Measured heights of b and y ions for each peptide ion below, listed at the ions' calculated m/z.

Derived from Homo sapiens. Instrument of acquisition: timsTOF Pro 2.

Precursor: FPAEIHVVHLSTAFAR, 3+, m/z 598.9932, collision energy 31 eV
451.7458	75	y8++
501.2800	73	y9++
515.7771	45	b9++
565.3093	31	y5
572.3191	100	b10++
619.3436	37	y11++
652.3413	50	y6
675.8857	29	y12++
695.3511	24	b6
740.4070	51	y13++
765.4254	70	y7
775.9255	30	y14++
794.4196	50	b7
824.4519	35	y15++
893.4880	47	b8
902.4843	64	y8
1001.5527	24	y9
1100.6211	21	y10
1237.6801	24	y11

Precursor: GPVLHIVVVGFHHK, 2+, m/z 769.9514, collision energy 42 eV
254.1499	43	b3
284.1717	38	y2
367.2340	44	b4
504.2929	79	b5
617.3770	50	b6
625.3205	41	y5
716.4454	94	b7
724.3889	65	y6
815.5138	100	b8
823.4573	63	y7
914.5822	36	b9
922.5258	45	y8
971.6036	19	b10
1035.6099	25	y9
1118.6721	55	b11
1172.6687	26	y10
1255.7310	30	b12
1285.7528	26	y11

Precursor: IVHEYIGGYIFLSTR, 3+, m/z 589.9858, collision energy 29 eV
312.1792	65	y5++
363.1987	43	y3
476.2827	53	y4
623.3511	100	y5
642.3246	59	b5
736.4352	53	y6
755.4086	52	b6
812.4301	81	b7
869.4516	53	b8
956.5200	39	y8
1032.5149	83	b9
1145.5990	55	b10

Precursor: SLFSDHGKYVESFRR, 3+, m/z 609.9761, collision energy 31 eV
348.1918	77	b3
435.2238	27	b4
550.2507	35	b5
571.3093	42	y9++
639.8387	37	y10++
687.3097	29	b6
697.3522	24	y11++
740.8682	65	y12++
744.3311	43	b7
814.4024	100	y13++

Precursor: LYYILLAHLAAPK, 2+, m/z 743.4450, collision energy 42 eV
244.1656	50	y2
277.1547	38	b2
315.2027	42	y3
386.2398	40	y4
440.2180	49	b3
499.3239	26	y5
553.3021	58	b4
636.3828	100	y6
666.3861	54	b5
707.4199	85	y7
820.5040	49	y8
933.5880	41	y9
987.5662	27	b8
1046.6721	40	y10
1100.6503	11	b9
1171.6874	16	b10
1209.7354	51	y11
1242.7245	20	b11

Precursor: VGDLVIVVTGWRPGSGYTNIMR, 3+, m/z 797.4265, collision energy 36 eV
385.2082	86	b4
484.2766	95	b5
597.3607	63	b6
626.3168	100	y11++
696.4291	64	b7
747.8672	47	y13++
795.4975	55	b8
798.3910	61	y14++
847.9252	64	y15++
896.5452	47	b9
897.4594	87	y16++
953.5666	58	b10
954.0015	69	y17++
1003.5356	84	y18++
1108.5802	61	b21++
1117.5912	21	y20++
1295.7471	63	b12

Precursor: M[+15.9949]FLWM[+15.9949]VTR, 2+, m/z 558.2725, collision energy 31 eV
295.1111	100	b2
375.2350	53	y3
408.1952	71	b3
522.2704	61	y4
708.3497	83	y5
741.3099	69	b5
821.4338	97	y6
840.3783	65	b6
968.5023	67	y7

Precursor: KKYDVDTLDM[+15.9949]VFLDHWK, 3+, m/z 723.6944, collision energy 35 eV
420.2605	38	b3
425.7189	100	b7++
470.2510	58	y3
535.2875	45	b4
539.7744	47	b9++
585.2780	26	y4
603.7842	56	y9++
613.2921	76	b10++
634.3559	68	b5
698.3621	38	y5
736.3605	47	b12++
749.3828	31	b6
768.3636	60	y12++
792.9025	65	b13++
845.4304	34	y6
850.4160	36	b14++
850.4305	76	b7
875.4113	56	y14++
918.9455	24	b15++
944.4988	48	y7
963.5146	26	b8
1020.9904	63	y16++
1078.5415	40	b9
1091.5343	47	y8
1206.5612	16	y9
1225.5769	5	b10

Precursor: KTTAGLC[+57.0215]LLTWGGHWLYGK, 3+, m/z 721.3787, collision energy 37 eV
204.1343	100	y2
367.1976	91	y3
459.2562	72	b5
480.2816	95	y4
552.2747	72	y9++
572.3402	62	b6
602.7985	95	y10++
666.3610	44	y5
732.3709	44	b7
803.4199	60	y6
845.4550	99	b8
860.4413	37	y7
880.9507	58	y15++
916.4692	84	y16++
917.4628	79	y8
958.5390	66	b9
966.9931	48	y17++
1017.5169	88	y18++
1059.5867	85	b10
1103.5421	70	y9
1204.5898	45	y10
1430.7579	20	y12
1496.7678	63	b14

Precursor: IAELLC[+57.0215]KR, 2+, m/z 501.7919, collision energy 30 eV
303.2139	27	y2
314.1711	39	b3
427.2551	26	b4
463.2446	77	y3
576.3286	100	y4
689.4127	61	y5
818.4553	81	y6
889.4924	29	y7

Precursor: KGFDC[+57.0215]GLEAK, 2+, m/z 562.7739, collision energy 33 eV
347.1925	49	y3
448.2191	100	b4
460.2766	7	y4
517.2980	32	y5
608.2497	36	b5
665.2712	82	b6
677.3287	56	y6
778.3552	70	b7
792.3557	59	y7
907.3978	72	b8
939.4241	12	y8
978.4349	27	b9
996.4455	55	y9

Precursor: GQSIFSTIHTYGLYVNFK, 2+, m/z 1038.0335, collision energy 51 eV
386.2034	40	b4
408.2242	44	y3
507.2926	60	y4
533.2719	83	b5
620.3038	95	b6
670.3559	43	y5
834.4356	63	b8
840.4614	95	y7
971.4945	66	b9
1003.5247	68	y8
1072.5422	100	b10
1104.5724	50	y9
1235.6055	67	b11
1241.6313	39	y10
1292.6270	11	b12
1354.7155	65	y11
1667.8428	34	b15
1689.8635	68	y14

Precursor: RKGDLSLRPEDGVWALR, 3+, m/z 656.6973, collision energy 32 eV
457.2518	36	b4
463.7802	36	b8++
545.3195	23	y4
570.3358	30	b5
599.8200	25	y10++
634.3413	34	b11++
644.3879	32	y5
657.3679	100	b6
662.8521	32	b12++
701.4093	19	y6
756.4201	31	y13++
770.4519	32	b7
840.9445	34	b15++
842.4443	29	y15++
906.4918	23	y16++
945.4789	28	y8